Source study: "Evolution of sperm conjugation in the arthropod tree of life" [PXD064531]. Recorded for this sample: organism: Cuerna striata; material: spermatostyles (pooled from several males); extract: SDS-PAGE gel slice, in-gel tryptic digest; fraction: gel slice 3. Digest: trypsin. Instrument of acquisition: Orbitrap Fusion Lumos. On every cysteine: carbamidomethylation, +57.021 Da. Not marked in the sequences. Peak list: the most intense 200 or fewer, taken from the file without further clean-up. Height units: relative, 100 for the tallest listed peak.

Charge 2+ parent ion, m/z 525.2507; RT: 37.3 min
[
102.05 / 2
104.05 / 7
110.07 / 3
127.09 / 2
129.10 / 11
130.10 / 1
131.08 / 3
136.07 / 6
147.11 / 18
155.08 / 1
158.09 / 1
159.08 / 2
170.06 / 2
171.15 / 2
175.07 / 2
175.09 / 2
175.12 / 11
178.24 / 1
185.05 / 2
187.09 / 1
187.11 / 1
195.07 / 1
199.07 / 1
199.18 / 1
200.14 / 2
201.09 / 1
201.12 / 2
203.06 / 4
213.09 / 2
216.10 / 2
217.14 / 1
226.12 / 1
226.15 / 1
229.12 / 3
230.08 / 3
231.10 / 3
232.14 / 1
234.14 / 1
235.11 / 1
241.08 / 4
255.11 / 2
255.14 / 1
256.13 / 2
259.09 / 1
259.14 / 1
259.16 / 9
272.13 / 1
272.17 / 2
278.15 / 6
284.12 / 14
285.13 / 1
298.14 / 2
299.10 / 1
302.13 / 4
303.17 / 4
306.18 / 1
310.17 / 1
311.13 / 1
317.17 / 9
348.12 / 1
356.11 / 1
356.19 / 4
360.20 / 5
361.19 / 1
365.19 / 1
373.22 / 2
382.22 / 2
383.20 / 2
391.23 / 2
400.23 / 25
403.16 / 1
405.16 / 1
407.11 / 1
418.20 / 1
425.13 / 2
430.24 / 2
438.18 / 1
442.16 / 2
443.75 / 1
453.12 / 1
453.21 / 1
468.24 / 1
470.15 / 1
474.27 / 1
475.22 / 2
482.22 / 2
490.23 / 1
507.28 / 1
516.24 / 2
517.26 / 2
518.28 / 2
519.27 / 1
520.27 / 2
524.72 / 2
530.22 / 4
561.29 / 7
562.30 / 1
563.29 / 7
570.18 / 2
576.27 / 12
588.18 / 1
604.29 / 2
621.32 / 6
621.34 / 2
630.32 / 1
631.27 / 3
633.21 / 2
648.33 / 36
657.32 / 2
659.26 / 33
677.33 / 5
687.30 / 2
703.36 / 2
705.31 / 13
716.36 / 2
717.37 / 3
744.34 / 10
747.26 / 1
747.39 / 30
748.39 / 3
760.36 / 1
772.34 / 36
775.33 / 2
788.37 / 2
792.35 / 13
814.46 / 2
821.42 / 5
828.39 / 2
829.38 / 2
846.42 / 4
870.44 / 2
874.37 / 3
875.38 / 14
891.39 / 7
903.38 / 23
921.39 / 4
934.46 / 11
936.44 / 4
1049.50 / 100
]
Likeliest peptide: DREEELMK (high)
Modifications: none | Calculated mass: 1048.4859 Da | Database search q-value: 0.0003 | Protein: NADH dehydrogenase [ubiquinone] 1 alpha subcomplex subunit 13 (g.11480, A0A1B6GM73) | Observed mass: 1048.487 Da | Residues the ladder does not order: none
Ions assigned:
mz,ion
102.05,immonium E
104.05,immonium M
129.10,y1-H2O
147.11,y1
255.11,b2-NH3
272.13,b2
278.15,y2
391.23,y3
516.24,precursor-H2O++
520.27,y4
530.22,b4
659.26,b5
744.34,a6
772.34,b6
875.38,a7
903.38,b7
934.46,y7
Likely also present: EEDNYPQR/2 at m/z 525.73, with y1 175.12, b2 259.09, y2 303.17, y3 400.23, y4 563.29, y5 677.33, y6 792.35, y7 921.39